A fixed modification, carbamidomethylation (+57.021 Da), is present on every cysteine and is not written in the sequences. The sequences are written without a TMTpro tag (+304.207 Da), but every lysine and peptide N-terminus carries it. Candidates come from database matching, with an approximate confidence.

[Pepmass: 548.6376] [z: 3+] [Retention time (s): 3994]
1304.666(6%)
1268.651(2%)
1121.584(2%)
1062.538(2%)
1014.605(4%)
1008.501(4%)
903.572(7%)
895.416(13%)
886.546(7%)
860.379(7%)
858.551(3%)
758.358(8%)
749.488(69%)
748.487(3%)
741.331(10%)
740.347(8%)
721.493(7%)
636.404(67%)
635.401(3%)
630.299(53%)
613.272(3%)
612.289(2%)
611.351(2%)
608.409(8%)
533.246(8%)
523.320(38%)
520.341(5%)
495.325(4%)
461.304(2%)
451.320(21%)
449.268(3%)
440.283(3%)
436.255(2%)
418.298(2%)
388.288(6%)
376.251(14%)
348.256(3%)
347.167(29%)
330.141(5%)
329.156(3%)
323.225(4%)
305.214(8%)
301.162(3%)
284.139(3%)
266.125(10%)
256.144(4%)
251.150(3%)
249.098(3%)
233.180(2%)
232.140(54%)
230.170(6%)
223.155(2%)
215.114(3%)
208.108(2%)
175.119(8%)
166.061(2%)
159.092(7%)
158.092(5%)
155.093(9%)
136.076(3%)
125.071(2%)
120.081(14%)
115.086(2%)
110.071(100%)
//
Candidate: AFLLHQPWN(deam)GR
ID confidence: secure
Modifications: deamidation on N9; Molecular formula: C71[13C]7H115N19[15N]2O18; Error: +0.3 ppm; Matched intensity: 83%; Bonds covered: 10 of 10; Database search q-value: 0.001; Neutral mass: 1642.891 Da; Stretches of unproven order: none
Peaks accounted for: 110.071: Imm-H; 120.081: Imm-F; 158.092: y1-NH3; 159.092: Imm-W; 175.119: y1; 215.114: y2-NH3; 223.155: int. LH-CO; 232.140: y2; 251.150: int. LH; 256.144: int. PW-CO; 266.125: int. HQ; 284.139: int. PW; 305.214: tag ion; 329.156: y3-H2O; 330.141: y3-NH3; 347.167: y3; 348.256: a1; 376.251: b1; 495.325: a2; 523.320: b2; 533.246: y4; 608.409: a3; 613.272: y5-NH3; 630.299: y5; 636.404: b3; 721.493: a4; 741.331: y6-NH3; 749.488: b4; 758.358: y6; 858.551: a5; 886.546: b5; 895.416: y7; 1008.501: y8; 1014.605: b6; 1121.584: y9; 1268.651: y10

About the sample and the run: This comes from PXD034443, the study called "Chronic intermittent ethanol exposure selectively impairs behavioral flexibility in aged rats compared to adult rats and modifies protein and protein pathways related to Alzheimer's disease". Sample source (organism): Rattus norvegicus. Recorded for this sample: material: hippocampus; time: young adult (8 weeks old at start); tmt mix: ethanol gavage and water gavage rats; fraction: 16. Protease: trypsin. Acquired on Q Exactive HF.